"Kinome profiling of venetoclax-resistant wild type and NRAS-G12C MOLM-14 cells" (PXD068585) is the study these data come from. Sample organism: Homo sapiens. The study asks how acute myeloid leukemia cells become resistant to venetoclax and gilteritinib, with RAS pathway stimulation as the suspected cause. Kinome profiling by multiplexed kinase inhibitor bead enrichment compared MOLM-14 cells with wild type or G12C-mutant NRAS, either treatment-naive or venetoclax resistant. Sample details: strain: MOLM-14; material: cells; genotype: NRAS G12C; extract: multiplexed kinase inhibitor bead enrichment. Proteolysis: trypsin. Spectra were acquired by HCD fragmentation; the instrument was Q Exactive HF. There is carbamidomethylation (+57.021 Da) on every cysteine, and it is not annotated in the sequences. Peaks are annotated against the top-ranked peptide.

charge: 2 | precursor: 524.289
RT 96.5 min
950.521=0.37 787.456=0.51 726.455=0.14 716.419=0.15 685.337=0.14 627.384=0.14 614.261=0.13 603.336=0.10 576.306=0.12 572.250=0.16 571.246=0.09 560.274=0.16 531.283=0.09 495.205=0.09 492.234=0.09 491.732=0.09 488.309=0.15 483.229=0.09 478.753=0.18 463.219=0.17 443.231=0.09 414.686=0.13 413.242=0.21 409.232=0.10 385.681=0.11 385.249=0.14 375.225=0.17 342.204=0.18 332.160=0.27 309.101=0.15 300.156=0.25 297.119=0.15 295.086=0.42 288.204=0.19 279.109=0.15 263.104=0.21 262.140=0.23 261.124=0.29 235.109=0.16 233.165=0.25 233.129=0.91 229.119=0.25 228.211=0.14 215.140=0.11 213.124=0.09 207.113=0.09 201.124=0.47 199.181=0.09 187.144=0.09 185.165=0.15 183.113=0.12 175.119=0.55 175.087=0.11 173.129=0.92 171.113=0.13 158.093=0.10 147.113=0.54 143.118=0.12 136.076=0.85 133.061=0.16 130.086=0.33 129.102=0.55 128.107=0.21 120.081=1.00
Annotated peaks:
147.113  y1
262.140  y2
375.225  y3
488.309  y4
603.336  y5
716.419  y6
787.456  y7
950.521  y8
261.124  b2
332.160  b3
560.274  b5
129.102  y1-H2O
130.086  y1-NH3
233.129  a2
300.156  ALD internal
342.204  LDL internal
413.242  ALDL internal
463.219  YALD internal
136.076  Y immonium
Likeliest peptide: PYALDLIDK
P(correct): 99%
Calculated mass: 1046.5648 Da
Matched intensity: 42%
Taxon: Homo sapiens
Order taken from the database: none